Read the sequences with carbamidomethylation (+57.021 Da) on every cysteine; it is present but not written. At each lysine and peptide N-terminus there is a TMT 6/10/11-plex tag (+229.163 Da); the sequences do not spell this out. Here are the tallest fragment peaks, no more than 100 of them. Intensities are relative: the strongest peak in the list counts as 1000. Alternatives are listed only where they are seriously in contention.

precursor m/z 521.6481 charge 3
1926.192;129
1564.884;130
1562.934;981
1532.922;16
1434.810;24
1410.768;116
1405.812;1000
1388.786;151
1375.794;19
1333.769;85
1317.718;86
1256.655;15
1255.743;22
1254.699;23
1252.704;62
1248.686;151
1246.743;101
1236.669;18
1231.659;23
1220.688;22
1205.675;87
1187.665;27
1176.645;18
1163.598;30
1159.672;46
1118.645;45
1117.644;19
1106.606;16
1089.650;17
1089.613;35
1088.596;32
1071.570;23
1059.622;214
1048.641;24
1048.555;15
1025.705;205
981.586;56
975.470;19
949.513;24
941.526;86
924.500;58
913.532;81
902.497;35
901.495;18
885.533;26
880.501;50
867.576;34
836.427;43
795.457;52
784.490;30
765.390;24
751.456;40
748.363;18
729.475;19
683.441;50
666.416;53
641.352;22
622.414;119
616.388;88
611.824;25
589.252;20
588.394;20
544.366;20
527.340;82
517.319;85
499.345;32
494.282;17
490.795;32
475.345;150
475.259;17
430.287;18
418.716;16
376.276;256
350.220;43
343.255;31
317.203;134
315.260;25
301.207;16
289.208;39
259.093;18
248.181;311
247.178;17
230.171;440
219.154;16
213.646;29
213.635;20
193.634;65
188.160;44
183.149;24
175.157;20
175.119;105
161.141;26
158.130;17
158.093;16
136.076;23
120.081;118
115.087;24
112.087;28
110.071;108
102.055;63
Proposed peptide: SPLREEFVK
P(correct): 0.99
Could also be: none found
Calculated monoisotopic mass: 1561.9234 Da
From protein: Transmembrane protease serine 11E (TMPRSS11E, Q9UL52)
Protein's organism: Homo sapiens
Observed mass: 1561.922 Da
Marked peaks: imm(E) (102.055), imm(R-NH3) (112.087), imm(F) (120.081), cleaved tag (230.171), a1 (289.208), b1 (317.203), y1 (376.276), y2 (475.345), a3 (499.345), b3 (527.340), y3 (622.414), b4-NH3 (666.416), b4 (683.441), y4 (751.456), b5-NH3 (795.457), y5 (880.501), a6 (913.532), b6-NH3 (924.500), b6 (941.526), b7-NH3 (1071.570), b7 (1088.596), a8 (1159.672), b8 (1187.665), y8 (1246.743), precursor (1562.934)

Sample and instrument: The sample was obtained from Homo sapiens. Experimental condition: material: esophageal biopsy; multiplexed: Barrett's esophagus, paired adjacent normal and non-Barrett's control biopsies. The digest was prepared with trypsin. Note that the instrument was Q Exactive HF-X. These are deconvoluted peaks, so an ion of higher charge, the precursor included, can appear at its 1+ m/z.